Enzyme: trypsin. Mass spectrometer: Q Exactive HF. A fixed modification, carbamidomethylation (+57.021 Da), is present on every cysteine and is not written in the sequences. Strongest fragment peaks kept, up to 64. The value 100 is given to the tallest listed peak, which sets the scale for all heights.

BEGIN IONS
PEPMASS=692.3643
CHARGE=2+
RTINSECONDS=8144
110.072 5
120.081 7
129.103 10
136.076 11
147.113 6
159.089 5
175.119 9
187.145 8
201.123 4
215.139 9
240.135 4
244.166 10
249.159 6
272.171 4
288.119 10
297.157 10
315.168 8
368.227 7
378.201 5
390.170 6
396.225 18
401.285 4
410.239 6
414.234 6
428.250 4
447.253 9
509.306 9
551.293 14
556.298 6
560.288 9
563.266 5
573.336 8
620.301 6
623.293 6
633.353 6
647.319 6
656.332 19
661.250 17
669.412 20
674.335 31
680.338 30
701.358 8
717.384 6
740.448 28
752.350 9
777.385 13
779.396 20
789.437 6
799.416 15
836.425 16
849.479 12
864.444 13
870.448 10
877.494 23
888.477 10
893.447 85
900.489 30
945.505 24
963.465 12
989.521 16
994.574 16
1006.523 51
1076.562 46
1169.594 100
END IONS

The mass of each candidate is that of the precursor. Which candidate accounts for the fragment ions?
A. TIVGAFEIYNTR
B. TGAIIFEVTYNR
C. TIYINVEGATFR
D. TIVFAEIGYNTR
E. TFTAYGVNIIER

Answer: C
How many b and y ions does each candidate match? 3 for A, 1 for B, 9 for C, 3 for D and 1 for E.

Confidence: high
Labelled peaks:
175.119: y1
551.293: y5
680.338: y6
779.396: y7
893.447: y8
1006.523: y9
1169.594: y10
215.139: b2
378.201: b3
187.145: a2
120.081: immonium F
136.076: immonium Y